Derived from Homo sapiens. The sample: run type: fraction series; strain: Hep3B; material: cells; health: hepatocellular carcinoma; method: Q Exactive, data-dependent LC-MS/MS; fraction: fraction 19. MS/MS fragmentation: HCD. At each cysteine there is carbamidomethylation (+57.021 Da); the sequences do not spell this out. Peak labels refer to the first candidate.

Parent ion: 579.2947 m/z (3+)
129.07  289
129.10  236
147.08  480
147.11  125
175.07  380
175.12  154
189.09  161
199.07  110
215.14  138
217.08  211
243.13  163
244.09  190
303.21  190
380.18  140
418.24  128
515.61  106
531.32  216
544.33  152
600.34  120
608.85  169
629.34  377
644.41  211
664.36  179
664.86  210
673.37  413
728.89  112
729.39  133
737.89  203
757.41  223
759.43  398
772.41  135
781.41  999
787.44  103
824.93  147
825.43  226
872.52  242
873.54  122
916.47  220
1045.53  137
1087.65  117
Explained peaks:
y1 +K 147.11
y2 +R 303.21
y3 +D 418.24
y4 +L 531.32
y5 +L 644.41
y6 +D 759.43
y7 +I 872.52
y9 +SK 1087.65
y9^2 544.33
y10^2 +E 608.85
y11^2 +E 673.37
y12^2 +E 737.89
y13^2 +S 781.41
y14^2 +S 824.93
b2 +SS 175.07
y1-H2O 129.10
y10-NH3^2 600.34
y11-H2O^2 664.36
y11-NH3^2 664.86
y12-H2O^2 728.89
y12-NH3^2 729.39
y13-H2O^2 772.41
b3-H2O 244.09
a2 147.08
int(SE-CO) 189.09
int(SE-H2O) 199.07
int(SE) 217.08
y14^2 M+1 825.43
Possible sequences:
1. SSSEEESKIDLLDRK	confident
PTMs: none; Error: -0.7 ppm; Matched intensity: 75%; Species: Homo sapiens; Measured neutral mass: 1734.862 Da; Order taken from the database: S7-K8